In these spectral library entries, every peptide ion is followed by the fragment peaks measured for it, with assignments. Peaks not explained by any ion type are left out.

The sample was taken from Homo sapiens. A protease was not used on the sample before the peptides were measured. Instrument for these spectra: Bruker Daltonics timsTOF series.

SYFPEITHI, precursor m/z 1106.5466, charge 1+
239.113 ... 2 = int(TH)
269.155 ... 6 = y2
340.181 ... 3 = int(PEI)
370.202 ... 25 = y3
374.169 ... 3 = int(FPE)
398.163 ... 4 = b3
483.287 ... 20 = y4
495.219 ... 3 = b4
578.284 ... 9 = int(PEITH)
612.318 ... 2 = y5
624.263 ... 13 = b5
691.357 ... 7 = y6-H2O
709.382 ... 100 = y6
719.335 ... 7 = b6-H2O
737.346 ... 14 = b6
810.399 ... 4 = a7
820.385 ... 13 = b7-H2O
838.390 ... 18 = b7
856.456 ... 23 = y7
947.456 ... 15 = a8
957.441 ... 10 = b8-H2O
975.454 ... 29 = b8
1088.538 ... 14 = precursor-H2O
Confidence: 99%

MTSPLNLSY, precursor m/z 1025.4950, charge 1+
325.182 ... 14 = int(PLN)
417.181 ... 17 = b4
530.265 ... 47 = b5
609.339 ... 13 = y5
627.273 ... 60 = b6-NH3
644.293 ... 27 = b6
689.343 ... 13 = y6-NH3
706.375 ... 100 = y6
739.379 ... 62 = b7-H2O
757.385 ... 75 = b7
793.413 ... 11 = y7
826.403 ... 64 = b8-H2O
844.433 ... 24 = b8
1007.463 ... 13 = precursor-H2O
Confidence: 99%

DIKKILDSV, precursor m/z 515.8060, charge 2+
413.754 ... 4 = b7(2+)
470.293 ... 3 = int(KILD)
485.301 ... 5 = b4
506.803 ... 12 = precursor-H2O(2+)
507.308 ... 19 = precursor-NH3(2+)
580.365 ... 10 = b5-H2O
598.388 ... 40 = b5
656.400 ... 8 = y6-H2O
674.403 ... 42 = y6
683.467 ... 5 = a6
693.464 ... 3 = b6-H2O
711.467 ... 31 = b6
784.484 ... 28 = y7-H2O
802.497 ... 100 = y7
808.479 ... 5 = b7-H2O
826.503 ... 28 = b7
885.528 ... 10 = a8
895.513 ... 4 = b8-H2O
897.573 ... 6 = y8-H2O
913.527 ... 29 = b8
915.556 ... 20 = y8
1030.602 ... 85 = precursor
Confidence: 99%

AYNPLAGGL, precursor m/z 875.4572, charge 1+
349.146 ... 25 = b3
375.159 ... 7 = int(YNP)
396.223 ... 39 = int(NPLA)
429.179 ... 9 = b4-NH3
446.189 ... 12 = b4
527.309 ... 100 = y6
531.287 ... 9 = a5
542.261 ... 10 = b5-NH3
559.277 ... 21 = b5
602.329 ... 11 = a6
613.289 ... 24 = b6-NH3
630.317 ... 44 = b6
641.354 ... 8 = y7
669.334 ... 11 = b7-H2O
858.420 ... 24 = precursor-NH3
Confidence: 99%

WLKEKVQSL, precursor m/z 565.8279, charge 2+
272.169 ... 9 = a2
357.211 ... 3 = int(EKV)
411.235 ... 7 = b3-NH3
448.261 ... 3 = b7-NH3(2+)
499.313 ... 5 = int(LKEK)
574.352 ... 4 = y5
703.391 ... 27 = y6
766.455 ... 6 = b6-H2O
784.465 ... 9 = b6
813.478 ... 3 = y7-H2O
814.471 ... 11 = y7-NH3
831.487 ... 87 = y7
912.528 ... 13 = b7
944.579 ... 21 = y8
982.540 ... 7 = b8-NH3
999.544 ... 5 = b8
1000.534 ... 3 = b8 isotope
1130.646 ... 100 = precursor
Confidence: 99%

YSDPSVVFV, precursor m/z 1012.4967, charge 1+
286.171 ... 5 = int(SVV)
366.124 ... 8 = b3
383.228 ... 26 = int(PSVV)
530.293 ... 6 = int(PSVVF)
532.203 ... 9 = b5-H2O
550.209 ... 14 = b5
621.287 ... 20 = a6
631.268 ... 68 = b6-H2O
647.376 ... 32 = y6
649.281 ... 86 = b6
720.361 ... 5 = a7
730.337 ... 37 = b7-H2O
748.346 ... 100 = b7
877.400 ... 10 = b8-H2O
895.417 ... 24 = b8
896.409 ... 7 = b8 isotope
Confidence: 99%